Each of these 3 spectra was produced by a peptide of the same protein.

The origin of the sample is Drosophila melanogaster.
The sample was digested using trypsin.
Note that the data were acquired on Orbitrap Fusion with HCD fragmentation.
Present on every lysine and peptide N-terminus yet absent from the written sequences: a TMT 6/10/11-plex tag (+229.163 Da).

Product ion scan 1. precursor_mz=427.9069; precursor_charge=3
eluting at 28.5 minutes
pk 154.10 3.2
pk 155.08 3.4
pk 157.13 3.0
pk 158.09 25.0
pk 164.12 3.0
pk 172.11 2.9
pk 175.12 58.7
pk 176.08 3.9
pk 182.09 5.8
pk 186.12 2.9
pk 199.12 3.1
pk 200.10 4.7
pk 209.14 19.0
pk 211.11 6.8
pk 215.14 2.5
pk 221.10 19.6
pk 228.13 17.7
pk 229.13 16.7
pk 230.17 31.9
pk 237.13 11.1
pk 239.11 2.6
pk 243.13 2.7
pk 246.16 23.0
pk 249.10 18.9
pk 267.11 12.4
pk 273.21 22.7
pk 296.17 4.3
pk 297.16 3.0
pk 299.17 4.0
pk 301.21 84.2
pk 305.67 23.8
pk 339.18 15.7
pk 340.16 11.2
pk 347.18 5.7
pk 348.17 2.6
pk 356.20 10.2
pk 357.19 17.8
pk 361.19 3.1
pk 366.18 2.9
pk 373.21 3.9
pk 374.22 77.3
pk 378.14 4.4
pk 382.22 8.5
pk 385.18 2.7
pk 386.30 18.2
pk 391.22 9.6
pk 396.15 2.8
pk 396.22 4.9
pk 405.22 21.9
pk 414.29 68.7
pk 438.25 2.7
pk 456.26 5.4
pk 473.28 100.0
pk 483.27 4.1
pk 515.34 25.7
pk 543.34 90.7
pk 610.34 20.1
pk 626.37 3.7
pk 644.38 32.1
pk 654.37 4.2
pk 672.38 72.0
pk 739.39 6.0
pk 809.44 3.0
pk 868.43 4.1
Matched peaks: y1-NH3 (158.09) | int(QA-CO) (172.11) | y1 (175.12) | int(QA) (200.10) | int(HV-CO) (209.14) | int(LE-CO) (215.14) | int(VQ) (228.13) | y2-NH3 (229.13) | whole tag (230.17) | int(HV) (237.13) | int(EH-CO) (239.11) | int(LE) (243.13) | y2 (246.16) | int(EH-H2O) (249.10) | int(EH) (267.11) | a1 (273.21) | int(VQA) (299.17) | b1 (301.21) | y5++ (305.67) | int(EHV-H2O) (348.17) | y3-H2O (356.20) | y3-NH3 (357.19) | y6-H2O++ (361.19) | int(EHV) (366.18) | y3 (374.22) | int(EEH-H2O) (378.14) | a2 (386.30) | int(EEH) (396.15) | b5-H2O++ (396.22) | b5++ (405.22) | b2 (414.29) | y4-NH3 (456.26) | y4 (473.28) | a3 (515.34) | b3 (543.34) | y5 (610.34) | a4 (644.38) | b4-H2O (654.37) | b4 (672.38) | y6 (739.39) | b5 (809.44) | y7 (868.43)
Proposed sequence: ALEEHVQAR
Est. probability: 0.99
Alternatives: none in contention

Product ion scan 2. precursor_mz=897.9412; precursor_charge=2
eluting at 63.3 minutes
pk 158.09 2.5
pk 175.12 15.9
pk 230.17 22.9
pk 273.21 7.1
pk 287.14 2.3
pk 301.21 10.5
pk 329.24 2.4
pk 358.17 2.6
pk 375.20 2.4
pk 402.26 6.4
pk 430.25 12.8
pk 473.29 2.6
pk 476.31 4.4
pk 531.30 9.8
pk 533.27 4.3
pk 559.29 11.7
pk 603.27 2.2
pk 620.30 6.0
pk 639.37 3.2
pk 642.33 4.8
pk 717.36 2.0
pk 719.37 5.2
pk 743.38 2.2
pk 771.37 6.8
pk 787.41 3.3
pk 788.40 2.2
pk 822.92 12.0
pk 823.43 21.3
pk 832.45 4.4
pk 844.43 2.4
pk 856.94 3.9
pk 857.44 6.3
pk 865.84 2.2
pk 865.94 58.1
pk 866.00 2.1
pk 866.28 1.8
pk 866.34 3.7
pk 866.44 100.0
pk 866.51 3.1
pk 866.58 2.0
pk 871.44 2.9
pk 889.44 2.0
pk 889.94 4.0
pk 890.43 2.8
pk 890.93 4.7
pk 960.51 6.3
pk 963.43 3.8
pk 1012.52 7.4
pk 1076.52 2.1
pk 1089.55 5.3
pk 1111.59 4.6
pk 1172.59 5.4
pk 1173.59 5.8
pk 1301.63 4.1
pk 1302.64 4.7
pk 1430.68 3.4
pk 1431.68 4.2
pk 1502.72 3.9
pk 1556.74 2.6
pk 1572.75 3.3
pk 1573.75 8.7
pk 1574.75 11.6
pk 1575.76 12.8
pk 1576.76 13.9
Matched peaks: y1-NH3 (158.09) | y1 (175.12) | whole tag (230.17) | a1 (273.21) | y2-NH3 (287.14) | b1 (301.21) | y3-NH3 (358.17) | y3 (375.20) | a2 (402.26) | b2 (430.25) | a3 (531.30) | y5 (533.27) | b3 (559.29) | y6-NH3 (603.27) | y6 (620.30) | b4-CH4SO (642.33) | y7 (719.37) | b5-CH4SO (771.37) | y8 (832.45) | prec-CH4SO++ (865.94) | y9 (960.51) | b6 (963.43) | b7-CH4SO (1012.52) | b7 (1076.52) | y10 (1089.55) | b8-CH4SO (1111.59) | y11-CH4SO (1172.59) | y11-CH4SO 13C (1173.59) | b10-H2O (1301.63) | b10-H2O 13C (1302.64) | y13-CH4SO (1430.68) | y13-CH4SO 13C (1431.68)
Proposed sequence: AEEM(+15.99)EQIVSGTAER
Est. probability: 0.99
Alternatives: none in contention

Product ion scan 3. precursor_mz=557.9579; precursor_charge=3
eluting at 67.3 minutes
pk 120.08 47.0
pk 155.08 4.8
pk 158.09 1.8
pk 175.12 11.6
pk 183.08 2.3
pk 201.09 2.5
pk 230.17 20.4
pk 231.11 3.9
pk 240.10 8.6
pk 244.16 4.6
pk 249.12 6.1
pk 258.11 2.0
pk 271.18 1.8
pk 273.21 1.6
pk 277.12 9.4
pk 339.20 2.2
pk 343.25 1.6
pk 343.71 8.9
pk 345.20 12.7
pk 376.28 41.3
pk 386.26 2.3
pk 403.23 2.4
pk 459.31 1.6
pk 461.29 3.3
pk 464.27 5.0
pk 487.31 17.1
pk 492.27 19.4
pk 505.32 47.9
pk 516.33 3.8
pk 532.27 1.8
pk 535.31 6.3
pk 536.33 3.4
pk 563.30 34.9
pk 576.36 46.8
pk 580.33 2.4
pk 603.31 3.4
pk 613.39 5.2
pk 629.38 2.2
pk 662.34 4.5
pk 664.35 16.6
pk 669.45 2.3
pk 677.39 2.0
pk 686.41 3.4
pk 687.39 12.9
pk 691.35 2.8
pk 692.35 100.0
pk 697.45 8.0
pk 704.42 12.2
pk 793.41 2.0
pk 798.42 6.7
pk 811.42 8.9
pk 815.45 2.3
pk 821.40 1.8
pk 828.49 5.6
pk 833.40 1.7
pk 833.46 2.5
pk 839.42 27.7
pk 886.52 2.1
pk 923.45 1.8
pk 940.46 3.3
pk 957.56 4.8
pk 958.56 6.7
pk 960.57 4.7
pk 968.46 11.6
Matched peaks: immonium F (120.08) | int(AE-H2O) (183.08) | int(AE) (201.09) | whole tag (230.17) | int(EQ-H2O) (240.10) | y2-H2O++ (244.16) | int(EF-CO) (249.12) | int(EQ) (258.11) | int(EF) (277.12) | y4-H2O++ (343.71) | b1 (345.20) | y1 (376.28) | a2 (464.27) | y2-H2O (487.31) | b2 (492.27) | y2 (505.32) | a3 (535.31) | b3 (563.30) | y3 (576.36) | a4 (664.35) | y4-H2O (686.41) | y4-NH3 (687.39) | b4 (692.35) | y4 (704.42) | a5 (811.42) | y5-H2O (815.45) | b5-H2O (821.40) | y5 (833.46) | b5 (839.42) | a6 (940.46) | b6 (968.46)
Proposed sequence: DFAEFEQAEK
Est. probability: 0.99
Alternatives: none in contention

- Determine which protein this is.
  Microtubule-associated protein futsch (futsch, Q9W596).